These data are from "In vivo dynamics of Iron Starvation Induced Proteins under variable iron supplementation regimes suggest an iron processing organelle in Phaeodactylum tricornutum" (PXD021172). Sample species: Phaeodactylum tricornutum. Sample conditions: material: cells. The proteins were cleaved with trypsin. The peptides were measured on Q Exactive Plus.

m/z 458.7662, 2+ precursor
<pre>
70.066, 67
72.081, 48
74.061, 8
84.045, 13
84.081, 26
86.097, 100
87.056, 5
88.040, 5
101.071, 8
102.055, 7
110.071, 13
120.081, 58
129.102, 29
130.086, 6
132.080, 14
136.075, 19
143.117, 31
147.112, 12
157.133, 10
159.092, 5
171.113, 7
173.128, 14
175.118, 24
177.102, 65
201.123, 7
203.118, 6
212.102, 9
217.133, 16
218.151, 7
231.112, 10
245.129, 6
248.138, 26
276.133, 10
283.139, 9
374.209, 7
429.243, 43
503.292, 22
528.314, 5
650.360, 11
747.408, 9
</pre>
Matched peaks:
m/z 147.11: y1 +K
m/z 218.15: y2 +A
m/z 429.24: y4 +PN
m/z 528.31: y5 +V
m/z 276.13: b2 +(+57.02)-FA
m/z 129.10: y1-H2O
m/z 130.09: y1-NH3
m/z 201.12: y2-NH3
m/z 177.10: a1
m/z 248.14: a2
m/z 212.10: PN internal
m/z 283.14: PNA internal
m/z 70.07: immonium P
m/z 72.08: immonium V
m/z 84.08: immonium K-NH3
m/z 86.10: immonium L/I
m/z 87.06: immonium N
m/z 120.08: immonium F
Putative peptide: (+57.02)-FALVPNAK (likely, 70%)